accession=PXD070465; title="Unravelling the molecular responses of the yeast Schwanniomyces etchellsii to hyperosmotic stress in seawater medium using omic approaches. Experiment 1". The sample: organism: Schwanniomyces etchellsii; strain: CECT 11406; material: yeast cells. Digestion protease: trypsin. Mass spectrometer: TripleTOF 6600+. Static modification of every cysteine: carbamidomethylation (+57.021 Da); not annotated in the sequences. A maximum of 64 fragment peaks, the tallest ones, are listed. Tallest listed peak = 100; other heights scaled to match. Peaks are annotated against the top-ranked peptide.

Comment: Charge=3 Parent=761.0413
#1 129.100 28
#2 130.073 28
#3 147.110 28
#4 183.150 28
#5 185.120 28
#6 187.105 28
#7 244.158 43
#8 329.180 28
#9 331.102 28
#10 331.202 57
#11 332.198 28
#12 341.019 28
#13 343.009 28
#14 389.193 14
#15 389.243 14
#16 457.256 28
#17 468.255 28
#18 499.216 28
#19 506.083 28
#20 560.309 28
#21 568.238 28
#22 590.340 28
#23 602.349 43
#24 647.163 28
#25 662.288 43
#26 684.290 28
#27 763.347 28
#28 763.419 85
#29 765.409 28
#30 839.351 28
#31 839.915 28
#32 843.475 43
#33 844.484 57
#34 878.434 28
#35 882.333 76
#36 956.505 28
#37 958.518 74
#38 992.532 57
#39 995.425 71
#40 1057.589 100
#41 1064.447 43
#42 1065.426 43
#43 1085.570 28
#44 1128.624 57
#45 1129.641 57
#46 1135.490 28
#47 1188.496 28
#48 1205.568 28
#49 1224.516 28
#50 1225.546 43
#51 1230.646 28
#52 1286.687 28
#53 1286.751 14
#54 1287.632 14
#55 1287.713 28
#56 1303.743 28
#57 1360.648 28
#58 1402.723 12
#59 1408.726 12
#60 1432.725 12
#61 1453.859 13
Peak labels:
129.100	y1-H2O
147.110	y1
329.180	int. SAAV
331.102	b3-H2O
331.202	y3
602.349	y6
882.333	b8
958.518	y9
995.425	b9
1057.589	y10
1064.447	b10-H2O
1128.624	y11
1135.490	b11-H2O
1224.516	b12
1286.687	y13
Possible sequences:
#1 CSTISDSMISAAVDQLASLSPK (90%)
Chemical formula: C94H161N25O36S2 | Calculated monoisotopic mass: 2280.0977 Da | Bond coverage: 8 of 21 | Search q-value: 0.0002